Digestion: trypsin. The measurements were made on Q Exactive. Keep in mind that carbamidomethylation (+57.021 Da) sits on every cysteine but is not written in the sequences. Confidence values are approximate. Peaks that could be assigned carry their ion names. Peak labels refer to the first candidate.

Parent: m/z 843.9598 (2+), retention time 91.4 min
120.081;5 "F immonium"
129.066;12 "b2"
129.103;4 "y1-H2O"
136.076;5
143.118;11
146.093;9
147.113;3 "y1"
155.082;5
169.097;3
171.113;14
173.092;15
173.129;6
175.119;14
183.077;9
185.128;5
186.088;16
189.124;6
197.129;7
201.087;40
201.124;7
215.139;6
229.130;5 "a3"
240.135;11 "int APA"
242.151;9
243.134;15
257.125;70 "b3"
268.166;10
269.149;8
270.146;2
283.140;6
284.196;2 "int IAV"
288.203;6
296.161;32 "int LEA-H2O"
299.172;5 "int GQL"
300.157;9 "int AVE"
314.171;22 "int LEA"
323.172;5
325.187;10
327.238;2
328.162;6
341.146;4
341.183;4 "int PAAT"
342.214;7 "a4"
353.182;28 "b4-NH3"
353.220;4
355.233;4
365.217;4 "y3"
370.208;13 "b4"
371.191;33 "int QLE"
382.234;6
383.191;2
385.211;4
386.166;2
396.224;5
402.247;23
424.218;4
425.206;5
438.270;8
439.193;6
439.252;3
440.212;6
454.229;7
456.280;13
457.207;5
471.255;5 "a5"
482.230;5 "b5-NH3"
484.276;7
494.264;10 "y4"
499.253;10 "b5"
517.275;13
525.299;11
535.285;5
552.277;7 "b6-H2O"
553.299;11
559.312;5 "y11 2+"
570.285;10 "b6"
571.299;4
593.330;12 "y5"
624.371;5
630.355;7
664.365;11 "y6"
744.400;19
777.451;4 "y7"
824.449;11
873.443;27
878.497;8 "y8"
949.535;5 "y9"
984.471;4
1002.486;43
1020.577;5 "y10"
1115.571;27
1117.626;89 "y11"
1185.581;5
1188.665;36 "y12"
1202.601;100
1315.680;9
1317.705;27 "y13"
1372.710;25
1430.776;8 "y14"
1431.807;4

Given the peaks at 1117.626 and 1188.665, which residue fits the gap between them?
The residue mass of alanine (A) is 71.037, which matches the gap of 71.039.

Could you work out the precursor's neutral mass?
1685.905 Da = 2 × (m/z − 1.00728).

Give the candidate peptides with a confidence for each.
AGQLEAPAATIAVEAFK
Estimated confidence: very high
Other candidates: n/a